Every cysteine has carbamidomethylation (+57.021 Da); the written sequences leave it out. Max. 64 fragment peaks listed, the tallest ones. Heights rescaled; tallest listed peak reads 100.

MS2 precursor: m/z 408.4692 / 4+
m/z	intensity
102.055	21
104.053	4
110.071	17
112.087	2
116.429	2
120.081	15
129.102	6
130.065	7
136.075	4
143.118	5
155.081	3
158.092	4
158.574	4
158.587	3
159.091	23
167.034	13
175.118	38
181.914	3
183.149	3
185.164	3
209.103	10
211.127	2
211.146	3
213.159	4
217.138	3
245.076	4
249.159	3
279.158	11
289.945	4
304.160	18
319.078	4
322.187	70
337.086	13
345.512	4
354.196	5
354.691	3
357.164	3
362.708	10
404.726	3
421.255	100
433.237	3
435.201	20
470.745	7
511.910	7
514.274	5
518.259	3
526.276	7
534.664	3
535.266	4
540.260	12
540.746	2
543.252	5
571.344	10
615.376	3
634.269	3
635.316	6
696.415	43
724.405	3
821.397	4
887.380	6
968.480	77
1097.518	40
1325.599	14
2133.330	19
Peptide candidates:
1) RKDNPIEDELVFR: 0.99
Chemical formula: C71H115N21O23
Theoretical neutral mass: 1629.8475 Da
Precursor mass error: +0.1 ppm
Backbone bonds with an ion: 7 of 12
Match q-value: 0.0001
Protein match: Tripartite motif-containing protein 3 (TRIM3, O75382)
Position in protein: 463-475
Taxon: Homo sapiens
Peak annotations:
- y1, 175.118
- y2, 322.187
- y3, 421.255
- y3^2, 211.127
- b4, 514.274
- b6, 724.405
- b6^2, 362.708
- b8, 968.480
- b9, 1097.518
- y1-NH3, 158.092
- b6-NH3^2, 354.196
- b9-H2O^2, 540.260
- b9-NH3^2, 540.746
- a6, 696.415
- PI-CO internal, 183.149
- LV-CO internal, 185.164
- PI internal, 211.146
- LV internal, 213.159
- ED internal, 245.076
- immonium E, 102.055
- immonium R-NH3, 112.087
- immonium F, 120.081

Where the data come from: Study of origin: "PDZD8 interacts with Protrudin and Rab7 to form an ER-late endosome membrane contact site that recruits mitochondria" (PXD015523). Sample origin: Homo sapiens. The sample: strain: HCT116; material: cells; treatment: DSP crosslinking; extract: immunoprecipitation, on-bead tryptic digest. Digestion enzyme: trypsin. The mass spectrometer used for acquisition was Q Exactive Plus. The peak lists were processed by MaxQuant, which moves fragments of known charge to their 1+ m/z.